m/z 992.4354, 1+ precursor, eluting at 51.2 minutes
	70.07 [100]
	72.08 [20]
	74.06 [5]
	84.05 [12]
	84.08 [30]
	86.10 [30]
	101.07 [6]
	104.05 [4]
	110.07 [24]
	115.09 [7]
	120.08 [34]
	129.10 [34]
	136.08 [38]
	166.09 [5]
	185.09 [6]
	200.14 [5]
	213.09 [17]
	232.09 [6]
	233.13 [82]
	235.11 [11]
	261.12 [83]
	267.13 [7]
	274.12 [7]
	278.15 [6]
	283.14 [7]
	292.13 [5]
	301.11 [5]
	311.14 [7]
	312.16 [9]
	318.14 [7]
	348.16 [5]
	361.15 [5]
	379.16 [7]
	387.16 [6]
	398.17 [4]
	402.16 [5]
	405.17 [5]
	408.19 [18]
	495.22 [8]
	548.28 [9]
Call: PYFSGSSTF
Confidence in the match: almost certain, 98%
Modified residues: none
Precursor mass error: -0.6 ppm
Matched intensity: 63%
Backbone bonds with an ion: 5 of 8
Protein: Kinesin-like protein KIF21A (KIF21A, Q7Z4S6)
Location: 515-523
Precursor neutral mass: 991.428 Da
What each peak is:
70.07: P immonium
261.12: b2
233.13: a2
136.08: Y immonium
120.08: F immonium
408.19: b3
235.11: int(FS)
495.22: b4
379.16: int(FSGS)
274.12: int(FSG-H2O)
283.14: int(YF-CO)
267.13: y2
311.14: int(YF)
232.09: int(SGS)
166.09: y1
74.06: T immonium
292.13: int(FSG)
398.17: int(YFS)

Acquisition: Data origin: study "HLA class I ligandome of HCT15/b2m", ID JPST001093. Species of origin: Homo sapiens. Immunopeptidomics study profiling the HLA class I ligandome (peptides presented by HLA class I) of the colorectal cancer cell line HCT15 carrying beta-2-microglobulin (HCT15/b2m). HLA class I complexes were immunoprecipitated with the W6/32 antibody and the eluted peptides analysed by LC-MS/MS; a single run is deposited. There was no protease digestion in this experiment. Instrument used: Q Exactive.